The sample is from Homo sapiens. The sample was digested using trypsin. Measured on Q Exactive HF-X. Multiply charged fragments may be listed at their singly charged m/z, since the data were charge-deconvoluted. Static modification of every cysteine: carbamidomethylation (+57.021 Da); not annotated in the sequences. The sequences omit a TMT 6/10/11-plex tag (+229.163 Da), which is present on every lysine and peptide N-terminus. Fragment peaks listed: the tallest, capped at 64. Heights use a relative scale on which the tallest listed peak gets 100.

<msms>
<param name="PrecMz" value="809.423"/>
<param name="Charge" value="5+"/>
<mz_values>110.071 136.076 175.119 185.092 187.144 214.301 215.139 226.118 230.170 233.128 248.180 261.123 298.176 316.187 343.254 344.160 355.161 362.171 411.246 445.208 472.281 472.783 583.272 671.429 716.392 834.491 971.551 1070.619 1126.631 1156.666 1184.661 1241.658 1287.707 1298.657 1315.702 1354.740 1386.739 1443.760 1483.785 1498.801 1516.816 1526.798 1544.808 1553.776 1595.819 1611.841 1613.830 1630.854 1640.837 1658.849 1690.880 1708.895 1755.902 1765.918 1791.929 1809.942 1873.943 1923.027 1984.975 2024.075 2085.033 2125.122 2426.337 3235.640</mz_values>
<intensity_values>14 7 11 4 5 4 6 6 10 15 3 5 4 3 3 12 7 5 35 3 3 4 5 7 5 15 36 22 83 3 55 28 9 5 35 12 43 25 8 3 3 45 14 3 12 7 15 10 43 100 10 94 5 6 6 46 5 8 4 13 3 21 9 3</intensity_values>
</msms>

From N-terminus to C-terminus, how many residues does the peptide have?
It has 31 residues.

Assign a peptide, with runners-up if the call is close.
  IVQTYHVNMAGTNPYTTITPQEIN(deam)GKWDHVR (firm)

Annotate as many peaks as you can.
110.07: H immonium
136.08: Y immonium
175.12: y1
187.14: int. TI-CO
215.14: int. TI
226.12: int. PQ
230.17: tag ion
233.13: int. PY-CO
261.12: int. PY
298.18: int. TTI-H2O
316.19: int. TTI
343.25: b1
344.16: int. PYT-H2O
355.16: int. PQE
362.17: int. PYT
411.25: y3
583.27: int. PQEIN(deam)
671.43: b4
716.39: int. N(deam)GKW
834.49: b5
971.55: b6
1070.62: b7
1126.63: y7
1156.67: a8
1184.66: b8
1241.66: y8
1287.71: a9
1315.70: b9
1354.74: y9
1386.74: b10
1443.76: b11
1483.79: y10
1516.82: a12
1526.80: b12-H2O
1544.81: b12
1611.84: y11
1630.85: a13
1640.84: b13-H2O
1658.85: b13
1690.88: y12-H2O
1708.90: y12
1755.90: b14
1791.93: y13-H2O
1809.94: y13
1923.03: y14
2024.08: y15
2125.12: y16

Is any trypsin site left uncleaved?
Missed after K26; count 1.

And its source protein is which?
Alpha-actinin-1 (ACTN1, P12814), residues 578 to 608.

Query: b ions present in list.
b1, b4, b5, b6, b7, b8, b9, b10, b11, b12, b13 and b14.